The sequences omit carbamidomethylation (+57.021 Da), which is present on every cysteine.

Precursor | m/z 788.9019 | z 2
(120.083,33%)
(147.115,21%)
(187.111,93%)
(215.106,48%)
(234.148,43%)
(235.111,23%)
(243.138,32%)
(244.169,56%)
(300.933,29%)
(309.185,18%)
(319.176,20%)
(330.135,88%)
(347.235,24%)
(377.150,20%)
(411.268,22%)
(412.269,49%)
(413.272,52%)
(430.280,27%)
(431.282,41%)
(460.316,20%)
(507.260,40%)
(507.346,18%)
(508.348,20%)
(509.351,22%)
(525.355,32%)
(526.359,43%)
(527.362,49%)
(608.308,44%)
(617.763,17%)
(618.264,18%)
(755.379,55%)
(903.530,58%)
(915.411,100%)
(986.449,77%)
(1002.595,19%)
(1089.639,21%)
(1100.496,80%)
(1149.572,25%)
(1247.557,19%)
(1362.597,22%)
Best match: EENDSVTNDLLISK 0.90
Modified residues: none
Chemical formula: C65H109N17O28
Precursor error: +16.8 ppm
Intensity explained: 13%
Backbone bonds with an ion: 7 of 13
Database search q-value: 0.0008
Peak identities:
(120.083,33%) "unknown"
(147.115,21%) "y1"
(187.111,93%) "unknown"
(215.106,48%) "unknown"
(234.148,43%) "y2"
(235.111,23%) "unknown"
(243.138,32%) "unknown"
(244.169,56%) "unknown"
(300.933,29%) "unknown"
(309.185,18%) "unknown"
(319.176,20%) "unknown"
(330.135,88%) "unknown"
(347.235,24%) "y3"
(377.150,20%) "unknown"
(411.268,22%) "unknown"
(412.269,49%) "unknown"
(413.272,52%) "unknown"
(430.280,27%) "unknown"
(431.282,41%) "unknown"
(460.316,20%) "y4"
(507.260,40%) "unknown"
(507.346,18%) "unknown"
(508.348,20%) "unknown"
(509.351,22%) "unknown"
(525.355,32%) "unknown"
(526.359,43%) "unknown"
(527.362,49%) "unknown"
(608.308,44%) "unknown"
(617.763,17%) "unknown"
(618.264,18%) "unknown"
(755.379,55%) "unknown"
(903.530,58%) "y8"
(915.411,100%) "unknown"
(986.449,77%) "unknown"
(1002.595,19%) "y9"
(1089.639,21%) "y10"
(1100.496,80%) "unknown"
(1149.572,25%) "unknown"
(1247.557,19%) "unknown"
(1362.597,22%) "unknown"

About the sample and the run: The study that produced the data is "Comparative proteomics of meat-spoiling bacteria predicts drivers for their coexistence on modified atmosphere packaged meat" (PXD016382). The sample: material: bacterial cells; medium: meat simulation medium; time: exponential growth phase. The proteins were cleaved with trypsin. Run on Q Exactive HF-X, fragmented with HCD.